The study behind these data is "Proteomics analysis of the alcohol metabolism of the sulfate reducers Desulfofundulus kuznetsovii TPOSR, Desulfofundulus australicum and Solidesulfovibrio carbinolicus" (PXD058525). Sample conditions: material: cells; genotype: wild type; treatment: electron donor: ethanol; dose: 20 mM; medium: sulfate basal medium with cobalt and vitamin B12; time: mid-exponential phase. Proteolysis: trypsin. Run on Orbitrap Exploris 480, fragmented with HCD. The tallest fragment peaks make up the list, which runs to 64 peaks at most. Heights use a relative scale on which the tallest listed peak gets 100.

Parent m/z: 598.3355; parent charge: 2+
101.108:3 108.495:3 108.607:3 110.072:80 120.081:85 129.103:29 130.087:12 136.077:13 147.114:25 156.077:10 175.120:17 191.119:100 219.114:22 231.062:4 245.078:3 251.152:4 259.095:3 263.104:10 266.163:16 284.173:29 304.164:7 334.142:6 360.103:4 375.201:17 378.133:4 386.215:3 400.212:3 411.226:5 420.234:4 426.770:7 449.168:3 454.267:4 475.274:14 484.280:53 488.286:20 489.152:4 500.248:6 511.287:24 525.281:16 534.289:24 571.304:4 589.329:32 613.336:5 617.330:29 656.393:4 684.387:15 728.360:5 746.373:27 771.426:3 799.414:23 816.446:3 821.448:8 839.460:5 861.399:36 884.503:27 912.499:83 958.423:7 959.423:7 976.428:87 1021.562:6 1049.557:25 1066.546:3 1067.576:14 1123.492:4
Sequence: LDDRIWLHK - secure, 99%
Modifications: none
Formula: C55H86N16O14
Calculated monoisotopic mass: 1194.6509 Da
Precursor error: +4.6 ppm
Share of listed intensity explained: 43%
Bonds covered: 7 of 8
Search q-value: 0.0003
Protein: Glutamine amidotransferase type-2 domain-containing protein (C3Y92_20010, A0A4P6HRS6)
Residues: 45-53
Observed mass: 1194.656 Da
Residues whose order the peaks leave open: L1-D2
Fragment ions: 147.114 y1, 284.173 y2, 426.770 y6^2, 484.280 y7^2, 500.248 b4, 613.336 b5, 799.414 b6, 400.212 b6^2, 912.499 b7, 1049.557 b8, 525.281 b8^2, 129.103 y1-18, 130.087 y1-17, 266.163 y2-18, 475.274 y7-18^2, 884.503 a7, 1021.562 a8, 589.329 precursor-18^2, 571.304 DRIW internal, 101.108 imm(K), 110.072 imm(H)
Probable second peptide in the scan: AFDDEELAER [z=2] - 175.120 y1, 219.114 b2, 304.164 y2, 334.142 b3, 375.201 y3, 449.168 b4, 488.286 y4, 617.330 y5, 746.373 y6, 861.399 y7, 976.428 y8, 1123.492 y9